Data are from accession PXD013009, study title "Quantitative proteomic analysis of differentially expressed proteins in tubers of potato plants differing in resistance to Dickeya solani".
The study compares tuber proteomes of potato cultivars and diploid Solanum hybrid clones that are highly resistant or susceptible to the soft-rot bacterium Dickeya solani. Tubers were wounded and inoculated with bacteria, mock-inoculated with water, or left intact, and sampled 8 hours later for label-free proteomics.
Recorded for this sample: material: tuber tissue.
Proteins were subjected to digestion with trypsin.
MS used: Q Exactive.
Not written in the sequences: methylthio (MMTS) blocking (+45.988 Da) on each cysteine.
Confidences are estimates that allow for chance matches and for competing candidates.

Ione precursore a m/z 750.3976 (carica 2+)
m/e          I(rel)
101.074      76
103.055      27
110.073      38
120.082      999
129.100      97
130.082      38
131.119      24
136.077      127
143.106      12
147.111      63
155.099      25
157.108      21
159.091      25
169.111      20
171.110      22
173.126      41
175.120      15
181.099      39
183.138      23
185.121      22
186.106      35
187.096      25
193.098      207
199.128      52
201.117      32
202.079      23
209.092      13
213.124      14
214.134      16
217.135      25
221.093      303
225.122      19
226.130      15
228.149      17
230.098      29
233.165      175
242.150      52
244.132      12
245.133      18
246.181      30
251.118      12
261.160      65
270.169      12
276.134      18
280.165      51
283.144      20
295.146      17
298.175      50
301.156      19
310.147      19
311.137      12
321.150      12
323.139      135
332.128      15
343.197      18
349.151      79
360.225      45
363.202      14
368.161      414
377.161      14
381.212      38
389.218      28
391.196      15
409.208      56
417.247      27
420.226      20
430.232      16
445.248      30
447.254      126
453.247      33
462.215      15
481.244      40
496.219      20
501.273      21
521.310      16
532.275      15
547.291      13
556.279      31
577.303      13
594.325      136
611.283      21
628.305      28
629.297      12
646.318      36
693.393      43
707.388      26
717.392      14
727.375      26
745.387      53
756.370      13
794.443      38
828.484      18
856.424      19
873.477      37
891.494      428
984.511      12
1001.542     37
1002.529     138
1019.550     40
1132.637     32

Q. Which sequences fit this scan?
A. GYFIQPTVFSNVK
Assignment confidence: almost certain, 99%

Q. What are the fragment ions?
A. 147.111 -> y(1), 246.181 -> y(2), 360.225 -> y(3), 447.254 -> y(4), 594.325 -> y(5), 693.393 -> y(6), 794.443 -> y(7), 891.494 -> y(8), 1019.550 -> y(9), 1132.637 -> y(10), 221.093 -> b(2), 368.161 -> b(3), 481.244 -> b(4), 343.197 -> y(3)-NH3, 430.232 -> y(4)-NH3, 577.303 -> y(5)-NH3, 873.477 -> y(8)-H2O, 1001.542 -> y(9)-H2O, 1002.529 -> y(9)-NH3, 501.273 -> y(9)-H2O++, 193.098 -> a(2), 453.247 -> a(4), 233.165 -> internal-FI-CO, 242.150 -> internal-IQ, 261.160 -> internal-FI, 280.165 -> internal-PTV-H2O, 283.144 -> internal-YF-CO, 298.175 -> internal-PTV, 311.137 -> internal-YF, 349.151 -> internal-FSN, 389.218 -> internal-FIQ, 445.248 -> internal-PTVF, 532.275 -> internal-PTVFS, 646.318 -> internal-PTVFSN, 120.082 -> F immonium, 136.077 -> Y immonium